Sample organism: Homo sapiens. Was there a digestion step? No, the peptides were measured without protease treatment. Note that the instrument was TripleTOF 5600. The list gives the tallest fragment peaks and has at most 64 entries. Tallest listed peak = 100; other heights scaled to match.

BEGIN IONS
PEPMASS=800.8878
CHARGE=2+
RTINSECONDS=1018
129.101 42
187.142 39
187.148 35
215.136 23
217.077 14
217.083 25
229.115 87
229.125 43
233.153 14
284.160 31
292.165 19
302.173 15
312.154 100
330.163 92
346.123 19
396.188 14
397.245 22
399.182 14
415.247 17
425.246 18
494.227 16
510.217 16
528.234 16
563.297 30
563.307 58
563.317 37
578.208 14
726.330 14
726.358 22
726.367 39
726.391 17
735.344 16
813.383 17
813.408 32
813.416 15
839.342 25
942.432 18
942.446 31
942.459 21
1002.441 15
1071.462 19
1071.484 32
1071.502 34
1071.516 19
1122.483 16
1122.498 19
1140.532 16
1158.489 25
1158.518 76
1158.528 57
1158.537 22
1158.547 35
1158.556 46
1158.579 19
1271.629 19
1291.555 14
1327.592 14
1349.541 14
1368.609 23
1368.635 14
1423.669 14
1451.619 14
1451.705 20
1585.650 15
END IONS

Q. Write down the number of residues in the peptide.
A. Its length is 14 residues.

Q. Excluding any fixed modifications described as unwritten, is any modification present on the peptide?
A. Nope.

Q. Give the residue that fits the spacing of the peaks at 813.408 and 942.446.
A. The peaks are 129.038 apart, matching glutamate (E) with residue mass 129.043.

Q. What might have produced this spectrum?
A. LDTLSEESYKDSTL
Confidence: firm
Alternatives: none

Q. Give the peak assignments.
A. y2-H2O (215.136), b2 (229.115), y2 (233.153), a3 (302.173), b3-H2O (312.154), b3 (330.163), internal-SEE (346.123), b4-H2O (425.246), internal-SYKD (494.227), y5 (563.307), b13-H2O 2+ (726.330), y6 (726.367), b13 2+ (735.344), y7 (813.408), y8 (942.446), y9 (1071.484), y10 (1158.518), b12 (1368.609)

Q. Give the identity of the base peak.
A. m/z 312.154 is identified as b3-H2O, representing the first 3 residues (LDT), charge 1+ after loss of water.

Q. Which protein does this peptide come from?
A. 14-3-3 protein epsilon (YWHAE, P62258), residues 206 to 219; the same sequence is also encoded elsewhere (other genes: 1).